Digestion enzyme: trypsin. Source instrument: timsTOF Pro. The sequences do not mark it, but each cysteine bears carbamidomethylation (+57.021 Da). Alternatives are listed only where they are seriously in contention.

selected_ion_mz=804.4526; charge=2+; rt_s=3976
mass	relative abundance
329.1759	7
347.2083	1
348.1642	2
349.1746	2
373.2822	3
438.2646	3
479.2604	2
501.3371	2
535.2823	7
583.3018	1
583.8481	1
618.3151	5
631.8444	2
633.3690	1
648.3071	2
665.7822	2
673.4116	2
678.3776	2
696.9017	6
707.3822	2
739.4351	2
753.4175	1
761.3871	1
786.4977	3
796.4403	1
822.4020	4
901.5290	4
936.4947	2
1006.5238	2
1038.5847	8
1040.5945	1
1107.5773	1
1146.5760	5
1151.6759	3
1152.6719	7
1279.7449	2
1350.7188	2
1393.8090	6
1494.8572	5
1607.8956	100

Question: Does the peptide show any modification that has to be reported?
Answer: No.

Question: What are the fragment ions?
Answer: p = 1607.8956; y10 = 1038.5847; b3 = 329.1759; y13++ = 696.9017; b11-H2O = 1146.5760; b12++ = 618.3151; y9 = 901.5290; b7 = 822.4020; y3 = 373.2822; y11 = 1151.6759; y8 = 786.4977; b6 = 707.3822; y5 = 501.3371; y12 = 1279.7449; internal LHDL = 479.2604; b9 = 1006.5238; y7 = 673.4116; y12-NH3++ = 631.8444; b10 = 1107.5773

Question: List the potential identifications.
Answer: NTLQLHDLATGALLK - 99%

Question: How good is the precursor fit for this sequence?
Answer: Calculated m/z: 804.4594; error: -8.5 ppm.